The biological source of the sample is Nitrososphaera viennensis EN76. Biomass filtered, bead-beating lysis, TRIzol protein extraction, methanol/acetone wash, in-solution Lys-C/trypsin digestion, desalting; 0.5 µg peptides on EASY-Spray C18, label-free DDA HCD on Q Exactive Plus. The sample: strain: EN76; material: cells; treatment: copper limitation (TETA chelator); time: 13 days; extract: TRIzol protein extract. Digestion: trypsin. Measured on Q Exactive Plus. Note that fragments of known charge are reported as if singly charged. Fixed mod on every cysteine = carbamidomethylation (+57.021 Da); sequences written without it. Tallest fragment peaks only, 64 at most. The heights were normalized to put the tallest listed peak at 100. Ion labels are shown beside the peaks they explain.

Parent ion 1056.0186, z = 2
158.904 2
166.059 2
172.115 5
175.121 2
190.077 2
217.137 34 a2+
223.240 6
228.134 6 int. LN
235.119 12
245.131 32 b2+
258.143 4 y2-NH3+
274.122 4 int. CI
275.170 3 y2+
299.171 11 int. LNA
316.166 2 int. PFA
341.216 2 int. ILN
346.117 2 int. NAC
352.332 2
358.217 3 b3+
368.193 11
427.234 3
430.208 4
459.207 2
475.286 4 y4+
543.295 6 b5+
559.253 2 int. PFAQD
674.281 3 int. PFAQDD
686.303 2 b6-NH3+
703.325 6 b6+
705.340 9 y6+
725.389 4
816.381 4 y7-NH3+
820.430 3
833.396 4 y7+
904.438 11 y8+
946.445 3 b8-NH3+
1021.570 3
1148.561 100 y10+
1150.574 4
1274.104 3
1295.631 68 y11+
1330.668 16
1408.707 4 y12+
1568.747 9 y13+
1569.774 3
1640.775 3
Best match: MILNACIFPFAQDDSIQK
How sure: confident, 99%
Molecular formula: C94H147N23O28S2
Theoretical neutral mass: 2110.0227 Da
Matched intensity: 79%
Source protein: Uncharacterized protein (NVIE_025340, A0A060HJT4)
Protein's organism: Nitrososphaera viennensis
Neutral mass: 2110.023 Da